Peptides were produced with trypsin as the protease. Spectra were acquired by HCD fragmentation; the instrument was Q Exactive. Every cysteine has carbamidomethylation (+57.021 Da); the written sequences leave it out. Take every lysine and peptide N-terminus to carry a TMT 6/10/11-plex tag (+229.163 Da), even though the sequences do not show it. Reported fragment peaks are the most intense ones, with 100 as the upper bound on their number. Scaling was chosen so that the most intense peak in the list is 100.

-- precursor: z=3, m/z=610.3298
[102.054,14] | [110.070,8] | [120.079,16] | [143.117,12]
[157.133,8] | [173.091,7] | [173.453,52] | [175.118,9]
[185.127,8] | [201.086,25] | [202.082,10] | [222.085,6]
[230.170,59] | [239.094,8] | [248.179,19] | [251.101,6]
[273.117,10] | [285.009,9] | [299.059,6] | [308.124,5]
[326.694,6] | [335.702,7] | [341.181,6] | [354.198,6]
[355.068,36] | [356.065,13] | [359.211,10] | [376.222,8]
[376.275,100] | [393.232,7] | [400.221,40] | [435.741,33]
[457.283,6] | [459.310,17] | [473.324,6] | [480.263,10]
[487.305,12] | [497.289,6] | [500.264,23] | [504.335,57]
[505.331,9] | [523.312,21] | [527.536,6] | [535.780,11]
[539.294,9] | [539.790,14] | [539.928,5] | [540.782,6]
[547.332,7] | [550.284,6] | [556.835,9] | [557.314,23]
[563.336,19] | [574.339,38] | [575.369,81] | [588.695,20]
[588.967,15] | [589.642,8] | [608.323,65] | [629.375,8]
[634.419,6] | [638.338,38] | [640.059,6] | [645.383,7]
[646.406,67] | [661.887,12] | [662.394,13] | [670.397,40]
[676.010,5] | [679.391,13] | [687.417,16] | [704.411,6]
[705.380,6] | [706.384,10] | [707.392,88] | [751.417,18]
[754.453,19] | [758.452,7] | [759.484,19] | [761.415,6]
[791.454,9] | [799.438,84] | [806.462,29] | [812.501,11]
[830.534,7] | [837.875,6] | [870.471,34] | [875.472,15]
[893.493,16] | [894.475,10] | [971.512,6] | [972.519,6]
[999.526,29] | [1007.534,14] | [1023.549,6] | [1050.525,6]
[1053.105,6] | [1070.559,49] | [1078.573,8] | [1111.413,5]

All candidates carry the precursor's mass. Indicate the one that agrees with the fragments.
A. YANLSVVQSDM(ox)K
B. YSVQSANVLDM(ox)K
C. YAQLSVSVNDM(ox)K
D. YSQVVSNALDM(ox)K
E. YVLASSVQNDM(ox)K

It's D: YSQVVSNALDM(ox)K.

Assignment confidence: 0.90
Peak assignments:
| m/z | ion |
|---|---|
| 376.275 | y1 |
| 707.392 | b4 |
| 608.323 | b3 |
| 230.170 | tag ion |
| 400.221 | int(VVSN) |
| 638.338 | y3 |
| 574.339 | y3-CH4SO |
| 806.462 | b5 |
| 523.312 | y2 |
| 751.417 | y4 |
| 459.310 | y2-CH4SO |
| 893.493 | b6 |
| 875.472 | b6-H2O |
| 1007.534 | b7 |
| 273.117 | int(SNA) |
| 480.263 | b2 |
| 1078.573 | b8 |
| 393.232 | b1 |